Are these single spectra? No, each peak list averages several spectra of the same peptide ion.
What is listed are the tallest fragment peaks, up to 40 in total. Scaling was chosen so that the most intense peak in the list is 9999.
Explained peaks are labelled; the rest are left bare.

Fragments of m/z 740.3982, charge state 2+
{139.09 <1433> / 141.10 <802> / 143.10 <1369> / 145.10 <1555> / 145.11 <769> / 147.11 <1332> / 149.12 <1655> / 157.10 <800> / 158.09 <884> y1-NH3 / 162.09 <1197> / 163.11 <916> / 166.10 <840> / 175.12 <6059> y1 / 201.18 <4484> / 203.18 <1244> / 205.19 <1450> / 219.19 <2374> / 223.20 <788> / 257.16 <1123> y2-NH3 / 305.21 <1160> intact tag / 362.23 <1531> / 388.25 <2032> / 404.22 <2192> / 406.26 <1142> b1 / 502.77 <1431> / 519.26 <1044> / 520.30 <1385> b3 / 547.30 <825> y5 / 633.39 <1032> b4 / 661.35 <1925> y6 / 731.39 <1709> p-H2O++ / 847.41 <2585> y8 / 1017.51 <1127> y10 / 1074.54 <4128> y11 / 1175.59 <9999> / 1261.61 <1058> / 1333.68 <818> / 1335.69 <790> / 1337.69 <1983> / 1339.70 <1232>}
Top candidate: [+304.2054]-TGGIGENAAMVR [99%]
Explained intensity: 35%
Source protein: Acetate kinase (ackA, P0A6A3)
Protein's organism: Escherichia coli
Residues whose order the peaks leave open: G5-E6, A8-V11

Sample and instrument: In terms of species, the sample is from Escherichia coli. The data were collected using HCD fragmentation.